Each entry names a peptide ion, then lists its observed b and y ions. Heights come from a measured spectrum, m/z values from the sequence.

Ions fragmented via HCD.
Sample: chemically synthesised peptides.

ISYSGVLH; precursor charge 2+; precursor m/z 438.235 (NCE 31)
156.077 = 1000 y1
201.123 = 290 b2
269.161 = 680 y2
338.177 = 20 y6²⁺
368.229 = 40 y3
425.251 = 170 y4
512.283 = 430 y5
607.309 = 50 b6
675.346 = 340 y6
762.378 = 550 y7

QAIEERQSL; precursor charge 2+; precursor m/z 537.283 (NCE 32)
132.102 = 100 y1
200.103 = 190 b2
219.134 = 110 y2
471.736 = 290 b8²⁺
503.294 = 240 y4
632.336 = 430 y5
761.379 = 1000 y6
874.463 = 750 y7
945.500 = 200 y8

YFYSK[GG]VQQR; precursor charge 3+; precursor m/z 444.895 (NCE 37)
175.119 = 430 y1
303.178 = 300 y2
311.139 = 240 b2
430.241 = 70 y6²⁺
431.236 = 710 y3
530.305 = 1000 y4
772.442 = 200 y5
859.474 = 630 y6
1022.538 = 50 y7

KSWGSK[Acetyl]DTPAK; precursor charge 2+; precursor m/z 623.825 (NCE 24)
147.113 = 150 y1
216.134 = 180 b2
218.150 = 20 y2
315.203 = 340 y3
402.214 = 80 b3
416.250 = 670 y4
459.235 = 40 b4
466.727 = 20 b8²⁺
516.261 = 190 y9²⁺
531.277 = 60 y5
546.267 = 20 b5
550.772 = 20 b10²⁺
559.777 = 90 y10²⁺
701.383 = 60 y6
716.373 = 20 b6
788.415 = 110 y7
831.400 = 610 b7
845.436 = 320 y8
932.447 = 240 b8
1031.516 = 480 y9
1100.537 = 260 b10
1118.548 = 1000 y10

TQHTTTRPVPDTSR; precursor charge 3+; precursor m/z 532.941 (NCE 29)
175.119 = 20 y1
230.114 = 170 b2
288.143 = 10 y5²⁺
363.199 = 120 y3
367.172 = 80 b3
413.712 = 30 b7²⁺
468.220 = 20 b4
511.773 = 30 b9²⁺
514.778 = 40 y9²⁺
565.302 = 160 y10²⁺
575.278 = 70 y5
615.826 = 480 y11²⁺
617.812 = 30 b11²⁺
684.355 = 1000 y12²⁺
748.384 = 20 y13²⁺
771.400 = 50 y7

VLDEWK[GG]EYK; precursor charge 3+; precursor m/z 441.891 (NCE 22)
147.113 = 160 y1
213.160 = 300 b2
310.176 = 280 y2
328.187 = 70 b3
341.182 = 40 y4²⁺
434.222 = 240 y5²⁺
439.219 = 230 y3
443.227 = 30 b6²⁺
457.229 = 50 b4
498.743 = 70 y6²⁺
507.748 = 20 b7²⁺
556.256 = 1000 y7²⁺
589.280 = 20 b8²⁺
612.798 = 960 y8²⁺
643.309 = 30 b5
681.357 = 240 y4
867.436 = 210 y5
996.479 = 60 y6
1111.505 = 40 y7

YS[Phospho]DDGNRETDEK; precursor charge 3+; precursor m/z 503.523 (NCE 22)
147.113 = 70 y1
276.155 = 920 y2
331.069 = 100 b2
474.723 = 290 y8²⁺
532.236 = 220 y9²⁺
561.123 = 50 b4
589.750 = 400 y10²⁺
617.206 = 1000 b10²⁺
673.249 = 660 y11²⁺
681.728 = 40 b11²⁺

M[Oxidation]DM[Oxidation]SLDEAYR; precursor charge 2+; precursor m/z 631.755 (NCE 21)
175.119 = 280 y1
263.070 = 440 b2
338.182 = 370 y2
409.219 = 350 y3
410.105 = 430 b3
497.137 = 190 b4
500.724 = 160 y8²⁺
538.262 = 410 y4
558.237 = 30 y9²⁺
610.221 = 250 b5
653.289 = 1000 y5
725.248 = 230 b6
766.373 = 350 y6
853.405 = 850 y7
925.328 = 90 b8
1000.440 = 460 y8
1088.391 = 100 b9
1115.467 = 170 y9

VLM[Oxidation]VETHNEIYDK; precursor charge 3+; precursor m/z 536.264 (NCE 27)
147.113 = 50 y1
213.160 = 200 b2
262.140 = 50 y2
360.195 = 60 b3
425.203 = 60 y3
459.719 = 30 y7²⁺
510.243 = 80 y8²⁺
535.253 = 10 b9²⁺
538.287 = 30 y4
574.765 = 70 y9²⁺
624.299 = 310 y10²⁺
667.330 = 20 y5
697.816 = 1000 y11²⁺
754.359 = 310 y12²⁺
781.373 = 40 y6
918.432 = 30 y7
1019.479 = 40 y8
1148.522 = 40 y9
1247.590 = 20 y10

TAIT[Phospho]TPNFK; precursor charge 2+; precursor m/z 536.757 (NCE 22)
147.113 = 60 y1
173.092 = 640 b2
286.176 = 230 b3
294.181 = 40 y2
408.224 = 10 y3
450.715 = 1000 y7²⁺
467.190 = 40 b4
486.234 = 260 y8²⁺
505.277 = 390 y4
568.238 = 60 b5
606.325 = 230 y5
787.339 = 420 y6
900.423 = 570 y7
926.402 = 10 b8
971.460 = 40 y8

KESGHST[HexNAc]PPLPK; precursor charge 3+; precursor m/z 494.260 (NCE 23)
147.113 = 80 y1
244.166 = 1000 y2
258.145 = 20 b2
270.132 = 90 b5²⁺
276.181 = 80 y5²⁺
313.648 = 70 b6²⁺
402.198 = 20 b4
465.712 = 30 b7²⁺
539.257 = 160 b5
551.355 = 440 y5
612.317 = 20 y10²⁺
667.833 = 60 b11²⁺
676.838 = 90 y11²⁺

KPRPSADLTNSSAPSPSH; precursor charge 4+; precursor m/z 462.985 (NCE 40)
156.077 = 880 y1
243.109 = 340 y2
262.627 = 470 y5²⁺
319.193 = 10 b6²⁺
340.162 = 1000 y3
376.706 = 500 b7²⁺
382.256 = 40 b3
427.194 = 380 y4
433.248 = 410 b8²⁺
483.772 = 280 b9²⁺
524.246 = 470 y5
540.793 = 120 b10²⁺
584.309 = 50 b11²⁺
595.283 = 90 y6
637.378 = 30 b6
682.315 = 30 y7
752.405 = 340 b7
865.489 = 170 b8
966.537 = 70 b9

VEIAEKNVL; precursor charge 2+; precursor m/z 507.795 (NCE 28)
132.102 = 180 y1
229.118 = 1000 b2
231.170 = 30 y2
342.202 = 120 b3
345.213 = 10 y3
392.714 = 30 b7²⁺
393.740 = 70 y7²⁺
413.239 = 30 b4
473.308 = 110 y4
542.282 = 200 b5
602.351 = 180 y5
670.377 = 50 b6
673.388 = 440 y6
784.420 = 250 b7
786.472 = 560 y7
883.488 = 120 b8
915.515 = 110 y8